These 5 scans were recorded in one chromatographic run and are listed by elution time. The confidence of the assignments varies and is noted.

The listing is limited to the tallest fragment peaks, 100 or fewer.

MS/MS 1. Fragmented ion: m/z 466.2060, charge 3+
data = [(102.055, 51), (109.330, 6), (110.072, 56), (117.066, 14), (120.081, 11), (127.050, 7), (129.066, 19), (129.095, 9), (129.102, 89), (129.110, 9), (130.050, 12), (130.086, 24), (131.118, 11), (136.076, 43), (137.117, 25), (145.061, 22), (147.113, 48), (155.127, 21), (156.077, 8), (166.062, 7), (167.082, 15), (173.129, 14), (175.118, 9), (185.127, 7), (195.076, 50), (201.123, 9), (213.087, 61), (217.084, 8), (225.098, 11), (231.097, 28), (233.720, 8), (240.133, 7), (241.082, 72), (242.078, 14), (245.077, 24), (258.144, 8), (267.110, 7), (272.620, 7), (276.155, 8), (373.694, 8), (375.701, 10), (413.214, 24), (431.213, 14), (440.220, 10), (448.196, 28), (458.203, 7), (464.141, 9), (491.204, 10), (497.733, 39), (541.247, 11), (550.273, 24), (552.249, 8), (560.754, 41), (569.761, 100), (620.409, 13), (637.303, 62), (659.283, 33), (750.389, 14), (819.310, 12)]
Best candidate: EQ[Deamidated]GSDEISHHEK
Confidence in the match: strong, 95%
Source protein: Caldesmon (CALD1, Q05682)
Precursor neutral mass: 1395.596 Da
Assigned peaks: 102.06 = a1, 110.07 = imm. H, 117.07 = internal-GS-CO, 127.05 = internal-GS-H2O, 129.10 = y1-H2O, 130.09 = y1-NH3, 145.06 = internal-GS, 147.11 = y1, 173.13 = internal-IS-CO, 201.12 = internal-IS, 217.08 = internal-DE-CO, 225.10 = internal-SH, 231.10 = a2, 241.08 = b2-H2O, 245.08 = internal-DE, 258.14 = y2-H2O, 267.11 = internal-HE, 276.16 = y2, 375.70 = y6²⁺, 413.21 = y3, 431.21 = y7-H2O²⁺, 440.22 = y7²⁺, 497.73 = y8²⁺, 541.25 = y9²⁺, 550.27 = y4, 560.75 = y10-H2O²⁺, 569.76 = y10²⁺, 637.30 = y5, 750.39 = y6

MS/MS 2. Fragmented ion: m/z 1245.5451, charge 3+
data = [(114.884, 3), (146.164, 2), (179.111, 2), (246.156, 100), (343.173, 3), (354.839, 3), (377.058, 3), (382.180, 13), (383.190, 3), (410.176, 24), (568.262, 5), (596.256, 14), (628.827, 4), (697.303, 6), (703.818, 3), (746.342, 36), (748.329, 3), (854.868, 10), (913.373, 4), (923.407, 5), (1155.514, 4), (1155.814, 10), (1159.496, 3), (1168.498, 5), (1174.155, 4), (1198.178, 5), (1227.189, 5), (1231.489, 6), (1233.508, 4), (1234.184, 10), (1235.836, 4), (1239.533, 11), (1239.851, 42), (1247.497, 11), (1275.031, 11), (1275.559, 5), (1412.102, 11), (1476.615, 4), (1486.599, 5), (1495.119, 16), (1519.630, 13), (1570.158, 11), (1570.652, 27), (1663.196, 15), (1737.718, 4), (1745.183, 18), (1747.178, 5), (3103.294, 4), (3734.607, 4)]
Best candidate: GSAGHWTSESSVSGSTGQWHSESGSFRPDSPGSGN[Deamidated]AR
Confidence in the match: strong, 90%
Source protein: Fibrinogen alpha chain (FGA, P02671)
Precursor neutral mass: 3733.613 Da
Assigned peaks: 246.16 = y2, 382.18 = a5, 410.18 = b5, 596.26 = b6, 697.30 = b7, 746.34 = y8, 854.87 = y17²⁺, 913.37 = b9, 923.41 = y18²⁺, 1159.50 = y22²⁺, 1168.50 = b12-H2O, 1239.53 = prec-H2O³⁺, 1239.85 = prec-NH3³⁺, 1275.03 = y25²⁺, 1486.60 = b29-NH3²⁺, 1495.12 = b29²⁺, 1519.63 = y30²⁺, 1570.16 = y31²⁺, 1570.65 = y31²⁺+i, 1663.20 = y32²⁺, 1745.18 = b35²⁺

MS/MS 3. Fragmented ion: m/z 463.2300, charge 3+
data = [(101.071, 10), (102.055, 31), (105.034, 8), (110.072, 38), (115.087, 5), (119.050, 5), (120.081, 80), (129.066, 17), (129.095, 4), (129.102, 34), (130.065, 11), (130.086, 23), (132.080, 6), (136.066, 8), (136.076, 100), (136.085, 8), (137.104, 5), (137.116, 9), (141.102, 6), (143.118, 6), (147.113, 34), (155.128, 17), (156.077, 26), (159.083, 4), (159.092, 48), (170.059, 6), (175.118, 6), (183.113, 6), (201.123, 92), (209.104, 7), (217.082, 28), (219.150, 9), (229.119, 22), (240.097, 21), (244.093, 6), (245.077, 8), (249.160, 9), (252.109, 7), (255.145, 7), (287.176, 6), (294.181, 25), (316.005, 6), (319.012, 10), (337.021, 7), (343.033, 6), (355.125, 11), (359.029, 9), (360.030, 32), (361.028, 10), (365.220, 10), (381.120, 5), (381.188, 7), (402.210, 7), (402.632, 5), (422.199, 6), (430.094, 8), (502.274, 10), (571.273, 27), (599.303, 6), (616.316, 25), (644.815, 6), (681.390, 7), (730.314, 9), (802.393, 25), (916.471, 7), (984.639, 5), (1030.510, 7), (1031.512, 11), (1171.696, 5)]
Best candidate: VEQDLWNHAFK via the M+1 peak
Confidence in the match: moderate, 75%
Lower-ranked matches: VEQ[Deamidated]DLWNHAFK (very weak, 15%)
Either deamidation, or the instrument picked a heavier isotope.
Source protein: Nonsense-mediated mRNA decay factor SMG7 (SMG7, Q92540)
Precursor neutral mass: 1386.668 Da (M+1 peak)
Assigned peaks (top candidate): 101.07 = imm. Q, 102.06 = imm. E, 110.07 = imm. H, 120.08 = imm. F, 129.10 = y1-H2O, 130.09 = y1-NH3, 147.11 = y1, 159.09 = imm. W, 183.11 = y3²⁺, 201.12 = a2, 209.10 = internal-HA, 229.12 = b2, 244.09 = internal-QD, 252.11 = internal-NH, 294.18 = y2, 365.22 = y3, 502.27 = y4, 571.27 = y9-NH3²⁺, 599.30 = y5-NH3, 616.32 = y5, 802.39 = y6, 1030.51 = y8, 1031.51 = y8+i

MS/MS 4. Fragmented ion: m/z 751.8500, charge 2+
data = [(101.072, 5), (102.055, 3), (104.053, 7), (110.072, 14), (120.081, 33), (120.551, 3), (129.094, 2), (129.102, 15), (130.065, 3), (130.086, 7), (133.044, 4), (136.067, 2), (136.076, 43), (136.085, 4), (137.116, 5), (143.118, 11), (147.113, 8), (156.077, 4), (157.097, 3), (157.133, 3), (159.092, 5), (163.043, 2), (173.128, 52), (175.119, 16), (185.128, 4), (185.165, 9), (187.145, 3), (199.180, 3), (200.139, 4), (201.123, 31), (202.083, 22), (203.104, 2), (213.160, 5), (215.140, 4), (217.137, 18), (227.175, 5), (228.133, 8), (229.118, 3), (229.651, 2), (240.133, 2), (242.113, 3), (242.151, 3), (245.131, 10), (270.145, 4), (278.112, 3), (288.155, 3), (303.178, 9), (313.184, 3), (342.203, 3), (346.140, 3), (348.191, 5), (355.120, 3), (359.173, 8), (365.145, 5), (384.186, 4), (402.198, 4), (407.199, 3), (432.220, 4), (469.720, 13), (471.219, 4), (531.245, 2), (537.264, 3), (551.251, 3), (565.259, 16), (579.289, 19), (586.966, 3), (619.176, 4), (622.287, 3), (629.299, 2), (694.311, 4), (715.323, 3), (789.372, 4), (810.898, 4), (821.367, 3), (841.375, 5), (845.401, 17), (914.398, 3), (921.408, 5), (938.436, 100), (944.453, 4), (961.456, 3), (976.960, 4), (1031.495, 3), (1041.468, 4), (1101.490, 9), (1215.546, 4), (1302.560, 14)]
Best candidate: SLSNYPFDFQ[Deamidated]GAR
Confidence in the match: very strong, 99%
Source protein: Ectonucleoside triphosphate diphosphohydrolase 1 (ENTPD1, P49961)
Precursor neutral mass: 1501.685 Da
Assigned peaks: 120.08 = imm. F, 136.08 = imm. Y, 173.13 = a2, 175.12 = y1, 201.12 = b2, 202.08 = internal-SN, 270.15 = b3-H2O, 278.11 = internal-NY, 288.16 = b3, 303.18 = y3, 365.15 = internal-SNY, 384.19 = b4-H2O, 402.20 = b4, 432.22 = y4, 469.72 = y8²⁺, 537.26 = a5, 551.25 = y9²⁺, 565.26 = b5, 579.29 = y5, 694.31 = y6, 841.38 = y7, 921.41 = y8-NH3, 938.44 = y8, 1101.49 = y9, 1215.55 = y10, 1302.56 = y11

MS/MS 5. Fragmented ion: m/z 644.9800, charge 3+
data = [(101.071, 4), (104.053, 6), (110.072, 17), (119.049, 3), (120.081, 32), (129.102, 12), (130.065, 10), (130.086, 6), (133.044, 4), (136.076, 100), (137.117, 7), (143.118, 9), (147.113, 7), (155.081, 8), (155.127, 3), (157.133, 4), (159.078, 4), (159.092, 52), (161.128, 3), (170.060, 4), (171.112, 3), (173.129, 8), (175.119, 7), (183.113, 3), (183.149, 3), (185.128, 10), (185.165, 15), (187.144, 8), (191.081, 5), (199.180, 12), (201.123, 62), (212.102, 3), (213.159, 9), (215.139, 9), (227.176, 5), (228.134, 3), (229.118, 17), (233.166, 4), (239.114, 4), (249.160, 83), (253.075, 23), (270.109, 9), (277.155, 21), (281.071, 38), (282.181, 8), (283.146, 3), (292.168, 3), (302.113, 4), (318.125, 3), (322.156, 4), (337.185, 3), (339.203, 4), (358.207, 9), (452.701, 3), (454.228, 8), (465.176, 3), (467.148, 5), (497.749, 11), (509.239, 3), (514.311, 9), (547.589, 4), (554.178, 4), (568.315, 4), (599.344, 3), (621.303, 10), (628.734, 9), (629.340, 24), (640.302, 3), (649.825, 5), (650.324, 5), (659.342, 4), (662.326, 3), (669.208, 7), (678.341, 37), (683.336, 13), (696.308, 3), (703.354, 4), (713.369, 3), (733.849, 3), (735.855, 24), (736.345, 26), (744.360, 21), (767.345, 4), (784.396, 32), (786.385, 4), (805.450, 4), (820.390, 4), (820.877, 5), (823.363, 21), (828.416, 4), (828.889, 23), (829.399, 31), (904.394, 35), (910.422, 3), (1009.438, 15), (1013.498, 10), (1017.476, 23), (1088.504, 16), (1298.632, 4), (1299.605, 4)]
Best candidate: IYWDGPLALC[Carbamidomethyl]N[Deamidated]DRPNK
Confidence in the match: very strong, 99%
Source protein: Interferon regulatory factor 4 (IRF4, Q15306)
Precursor neutral mass: 1931.918 Da
Assigned peaks: 129.10 = y1-H2O, 130.09 = y1-NH3, 133.04 = imm. C(cam), 136.08 = imm. Y, 147.11 = y1, 155.08 = internal-GP, 157.13 = internal-LA-CO, 159.09 = imm. W, 185.13 = internal-LA, 212.10 = internal-PN, 249.16 = a2, 270.11 = internal-DGP, 277.16 = b2, 282.18 = internal-PLA, 302.11 = internal-WD, 339.20 = internal-GPLA, 358.21 = y3, 452.70 = y7²⁺, 465.18 = internal-YWD, 509.24 = y8²⁺, 514.31 = y4, 629.34 = y5, 649.83 = y11²⁺, 650.32 = y11²⁺+i, 678.34 = y12²⁺, 735.86 = y13²⁺, 744.36 = y6, 820.39 = y14-NH3²⁺, 828.89 = y14²⁺, 904.39 = y7, 910.42 = y15²⁺, 1017.48 = y8, 1088.50 = y9, 1298.63 = y11

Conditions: Origin (species): Homo sapiens. Sample details: material: formalin-fixed paraffin-embedded tumor tissue; clinical group: diffuse large B-cell lymphoma; mixed: patient tumor and super-SILAC cell line standard; extract: tryptic peptides, strong anion exchange fractionation. Protease: trypsin. Note that fragmentation was by HCD.